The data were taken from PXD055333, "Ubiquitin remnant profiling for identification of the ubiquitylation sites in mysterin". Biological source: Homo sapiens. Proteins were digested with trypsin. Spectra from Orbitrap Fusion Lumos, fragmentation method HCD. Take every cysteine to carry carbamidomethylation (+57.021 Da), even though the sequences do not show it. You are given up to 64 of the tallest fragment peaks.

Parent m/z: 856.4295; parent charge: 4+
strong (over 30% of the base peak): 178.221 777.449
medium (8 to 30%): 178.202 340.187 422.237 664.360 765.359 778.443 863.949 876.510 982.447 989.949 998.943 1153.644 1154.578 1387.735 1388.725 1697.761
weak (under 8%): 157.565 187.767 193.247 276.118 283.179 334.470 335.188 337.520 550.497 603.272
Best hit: ETLQEGPKQEALQEDPLESFNYVLSK(gg)STK
Reliability: probable, 85%
Not ruled out: none in contention
Molecular formula: C149H236N38O54
Monoisotopic mass: 3421.6889 Da
Precursor mass error: -0.0 ppm
Intensity explained: 31%
Backbone bonds with an ion: 7 of 28
From protein: DNA excision repair protein ERCC-6-like (ERCC6L, Q2NKX8)
Protein positions: 846-874
Measured neutral mass: 3421.689 Da
Order not shown by the fragments: E1-D15, P16-E18, S19-F20, N21-Y22, S25-K26, S27-K29
Assignments: y3 = 335.188; y5 = 664.360; y6 = 777.449; y7 = 876.510; y9 = 1153.644; y11 = 1387.735; y14²⁺ = 863.949; internal PLE = 340.187